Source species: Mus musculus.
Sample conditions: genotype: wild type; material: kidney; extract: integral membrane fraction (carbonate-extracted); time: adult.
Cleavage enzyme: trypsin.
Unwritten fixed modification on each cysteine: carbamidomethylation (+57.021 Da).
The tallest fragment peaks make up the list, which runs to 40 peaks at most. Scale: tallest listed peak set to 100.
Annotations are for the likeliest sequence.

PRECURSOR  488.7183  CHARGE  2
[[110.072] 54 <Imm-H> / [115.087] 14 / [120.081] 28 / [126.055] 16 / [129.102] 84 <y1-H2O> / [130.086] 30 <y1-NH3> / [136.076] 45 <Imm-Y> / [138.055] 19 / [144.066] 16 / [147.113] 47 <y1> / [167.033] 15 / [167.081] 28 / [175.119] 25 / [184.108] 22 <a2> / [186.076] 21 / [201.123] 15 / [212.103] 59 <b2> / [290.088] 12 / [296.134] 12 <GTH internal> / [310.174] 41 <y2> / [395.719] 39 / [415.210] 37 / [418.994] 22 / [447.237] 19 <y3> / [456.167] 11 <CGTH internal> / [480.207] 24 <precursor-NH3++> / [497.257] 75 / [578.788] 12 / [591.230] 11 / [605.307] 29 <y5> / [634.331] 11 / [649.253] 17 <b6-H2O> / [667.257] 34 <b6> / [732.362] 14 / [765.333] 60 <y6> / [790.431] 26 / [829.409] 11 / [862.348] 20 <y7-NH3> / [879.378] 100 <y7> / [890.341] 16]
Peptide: PNCGTHYK (99%)
Modified residues: only the fixed ones
Calculated monoisotopic mass: 975.4233 Da
Mass error: -1.2 ppm
Intensity explained: 59%
Bond coverage: 6 of 7
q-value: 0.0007
Peptide ends: one end was not made by the enzyme
Order taken from the database: G4-T5